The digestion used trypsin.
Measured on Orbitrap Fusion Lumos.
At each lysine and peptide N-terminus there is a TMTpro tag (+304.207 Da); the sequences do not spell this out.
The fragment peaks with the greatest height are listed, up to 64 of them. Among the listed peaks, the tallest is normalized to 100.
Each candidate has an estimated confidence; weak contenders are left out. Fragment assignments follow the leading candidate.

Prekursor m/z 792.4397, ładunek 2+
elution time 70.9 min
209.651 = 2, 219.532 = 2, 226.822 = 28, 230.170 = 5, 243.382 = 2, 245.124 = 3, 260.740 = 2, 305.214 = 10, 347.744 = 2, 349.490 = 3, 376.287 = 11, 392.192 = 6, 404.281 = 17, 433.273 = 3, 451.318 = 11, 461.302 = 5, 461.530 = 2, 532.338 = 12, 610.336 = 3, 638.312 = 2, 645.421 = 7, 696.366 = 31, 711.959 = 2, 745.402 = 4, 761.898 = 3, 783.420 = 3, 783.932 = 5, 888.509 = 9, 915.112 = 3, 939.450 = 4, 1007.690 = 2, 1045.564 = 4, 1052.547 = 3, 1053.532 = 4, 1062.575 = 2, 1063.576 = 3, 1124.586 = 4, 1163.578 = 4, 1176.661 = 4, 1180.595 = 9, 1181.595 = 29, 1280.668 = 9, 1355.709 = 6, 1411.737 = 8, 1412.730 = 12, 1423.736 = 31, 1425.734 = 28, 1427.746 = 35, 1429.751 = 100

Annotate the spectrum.
696.366 → y6
939.450 → y8
1052.547 → y9
1180.595 → y11
404.281 → b1
461.302 → b2
532.338 → b3
645.421 → b4
888.509 → b6
1062.575 → b8
245.124 → y2-NH3
392.192 → y3-NH3
1163.578 → y11-NH3
376.287 → a1
783.932 → p-NH3 2+
305.214 → intact tag
1063.576 → b8 isotope

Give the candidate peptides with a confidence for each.
VGALQDSSLFSR (99%)

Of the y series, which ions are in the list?
y6, y8, y9 and y11.